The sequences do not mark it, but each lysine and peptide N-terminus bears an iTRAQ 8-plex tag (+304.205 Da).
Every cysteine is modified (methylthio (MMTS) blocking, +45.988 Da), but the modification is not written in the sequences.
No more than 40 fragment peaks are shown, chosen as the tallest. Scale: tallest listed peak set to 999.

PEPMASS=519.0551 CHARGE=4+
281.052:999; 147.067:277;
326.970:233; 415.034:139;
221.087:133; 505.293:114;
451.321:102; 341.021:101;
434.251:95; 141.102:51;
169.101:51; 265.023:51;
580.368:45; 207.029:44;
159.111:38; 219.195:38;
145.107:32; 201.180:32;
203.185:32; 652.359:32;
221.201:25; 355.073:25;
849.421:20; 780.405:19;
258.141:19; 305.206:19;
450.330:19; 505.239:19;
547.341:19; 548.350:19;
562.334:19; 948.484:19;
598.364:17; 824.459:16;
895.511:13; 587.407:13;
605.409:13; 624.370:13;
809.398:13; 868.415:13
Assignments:
  505.293 b2
  451.321 y1
  434.251 b1
  580.368 y2
  652.359 b3
  780.405 b4
  895.511 y5
  624.370 a3
Rank 1: EAFQSVVLPAFEK
Match probability: 90%
Elemental formula: C83[13C]14H153N21[15N]2O26
Calculated mass: 2072.1768 Da
Share of listed intensity explained: 14%
Backbone bonds with an ion: 7 of 12
Protein: Enhancer of mRNA-decapping protein 4 (EDC4, Q6P2E9)
Position in protein: 1116-1128
Taxon: Homo sapiens
Order not fixed by the main ion series: S5-L8, P9-F11

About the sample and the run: Sample from Homo sapiens. Recorded for this sample: strain: Calu-3; material: cells. Digestion protease: trypsin. Data acquired on TripleTOF 5600.